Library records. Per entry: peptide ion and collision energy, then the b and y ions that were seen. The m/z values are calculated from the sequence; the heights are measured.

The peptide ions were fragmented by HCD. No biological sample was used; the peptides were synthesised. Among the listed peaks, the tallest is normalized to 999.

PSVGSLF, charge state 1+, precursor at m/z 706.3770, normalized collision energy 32
166.086	709	y(1)
185.092	886	b(2)
284.160	999	b(3)
341.182	870	b(4)
541.298	258	b(6)

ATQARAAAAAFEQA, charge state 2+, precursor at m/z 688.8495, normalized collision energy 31
173.092	20	b(2)
218.114	340	y(2)
301.151	20	b(3)
347.156	90	y(3)
371.204	60	b(8)(2+)
372.188	10	b(4)
406.722	220	b(9)(2+)
442.241	240	b(10)(2+)
494.225	40	y(4)
515.775	80	b(11)(2+)
528.289	50	b(5)
565.262	20	y(5)
580.296	40	b(12)(2+)
599.326	50	b(6)
670.363	190	b(7)
707.336	10	y(7)
741.400	240	b(8)
812.437	420	b(9)
883.474	999	b(10)
1005.511	20	y(10)
1030.543	500	b(11)
1076.548	20	y(11)
1159.585	599	b(12)

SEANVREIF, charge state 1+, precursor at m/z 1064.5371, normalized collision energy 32
217.082	140	b(2)
288.119	100	b(3)
402.162	310	b(4)
501.230	240	b(5)
564.314	140	y(4)
657.331	480	b(6)
663.382	100	y(5)
786.374	470	b(7)
848.462	999	y(7)
899.458	340	b(8)